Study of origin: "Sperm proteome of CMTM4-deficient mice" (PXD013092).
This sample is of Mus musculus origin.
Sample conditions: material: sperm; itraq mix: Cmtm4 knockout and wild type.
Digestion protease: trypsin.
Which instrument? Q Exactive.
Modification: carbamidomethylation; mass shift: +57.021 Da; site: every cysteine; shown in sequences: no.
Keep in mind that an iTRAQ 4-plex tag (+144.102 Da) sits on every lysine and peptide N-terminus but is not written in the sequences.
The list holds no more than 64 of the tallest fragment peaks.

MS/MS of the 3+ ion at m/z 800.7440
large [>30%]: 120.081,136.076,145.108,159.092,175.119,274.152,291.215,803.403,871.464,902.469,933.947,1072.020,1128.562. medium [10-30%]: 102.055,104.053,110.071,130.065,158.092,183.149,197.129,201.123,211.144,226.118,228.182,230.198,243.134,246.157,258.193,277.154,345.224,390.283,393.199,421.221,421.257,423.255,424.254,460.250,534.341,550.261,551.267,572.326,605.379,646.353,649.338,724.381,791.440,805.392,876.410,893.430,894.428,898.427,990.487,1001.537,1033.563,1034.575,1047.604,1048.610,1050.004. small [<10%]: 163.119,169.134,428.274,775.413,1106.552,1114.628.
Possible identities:
* LYLAGELELEMTPQGTLAER with a sodium ion in place of a proton (+21.982 Da); the site is not settled: 40%
* another sequence or form: 60%
Neutral mass: 2399.210 Da
Peak labels: 175.12 (y1), 145.11 (intact tag), 136.08 (immonium Y), 871.46 (y8), 1072.02 (y19 2+), 933.95 (y17 2+), 258.19 (b1), 791.44 (b6), 990.49 (y18 2+), 421.26 (b2), 534.34 (b3), 898.43 (y16 2+), 646.35 (y6), 605.38 (b4), 230.20 (a1), 102.06 (immonium E), 1034.58 (b8 13C), 805.39 (y14 2+), 1033.56 (b8), 158.09 (y1-NH3), 104.05 (immonium M)